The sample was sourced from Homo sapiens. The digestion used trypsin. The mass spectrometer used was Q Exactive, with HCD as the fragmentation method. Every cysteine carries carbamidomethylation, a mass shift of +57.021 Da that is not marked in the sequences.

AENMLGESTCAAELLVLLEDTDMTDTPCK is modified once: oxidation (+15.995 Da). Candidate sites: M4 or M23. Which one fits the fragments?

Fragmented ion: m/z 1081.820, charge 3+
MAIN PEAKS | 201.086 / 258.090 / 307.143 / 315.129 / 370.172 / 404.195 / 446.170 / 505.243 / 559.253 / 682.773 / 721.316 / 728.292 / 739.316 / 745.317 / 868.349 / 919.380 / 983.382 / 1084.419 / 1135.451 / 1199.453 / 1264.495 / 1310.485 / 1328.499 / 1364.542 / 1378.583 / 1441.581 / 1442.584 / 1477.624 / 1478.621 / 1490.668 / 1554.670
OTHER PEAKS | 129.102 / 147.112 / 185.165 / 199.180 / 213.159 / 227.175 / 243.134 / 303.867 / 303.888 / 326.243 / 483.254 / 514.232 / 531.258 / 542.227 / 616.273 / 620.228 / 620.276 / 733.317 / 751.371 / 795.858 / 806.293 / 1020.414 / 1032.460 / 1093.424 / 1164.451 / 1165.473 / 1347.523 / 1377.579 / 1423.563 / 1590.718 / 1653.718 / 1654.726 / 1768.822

M23 is the site: AENMLGESTCAAELLVLLEDTDM[Oxidation]TDTPCK. Modification at M23 explains y10 at 1199.453, y11 at 1328.499 and b13 at 1364.542; modification at M4 does not.

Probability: 0.99
Assignments: y1-H2O at 129.102, y1 at 147.112, int LV-CO at 185.165, int LL-CO at 199.180, b2 at 201.086, int LV at 213.159, int LL at 227.175, int EL at 243.134, int PC at 258.090, y2 at 307.143, b3 at 315.129, int LLV at 326.243, y3 at 404.195, b4 at 446.170, y4 at 505.243, a5 at 531.258, b5-NH3 at 542.227, b5 at 559.253, b6 at 616.273, y5 at 620.276, y6 at 721.316, b7-NH3 at 728.292, b7 at 745.317, y7 at 868.349, y8-CH4SO at 919.380, y8 at 983.382, y9 at 1084.419, b10 at 1093.424, y10-CH4SO at 1135.451, y10 at 1199.453, y11-CH4SO at 1264.495, y11-H2O at 1310.485, y11 at 1328.499, b13-NH3 at 1347.523, b13 at 1364.542, y12-CH4SO at 1377.579, y12-CH4SO iso1 at 1378.583, y12-H2O at 1423.563, y12 at 1441.581, y12 iso1 at 1442.584, b14 at 1477.624, b14 iso1 at 1478.621, y13-CH4SO at 1490.668, y13 at 1554.670, b15 at 1590.718, y14 at 1653.718, y14 iso1 at 1654.726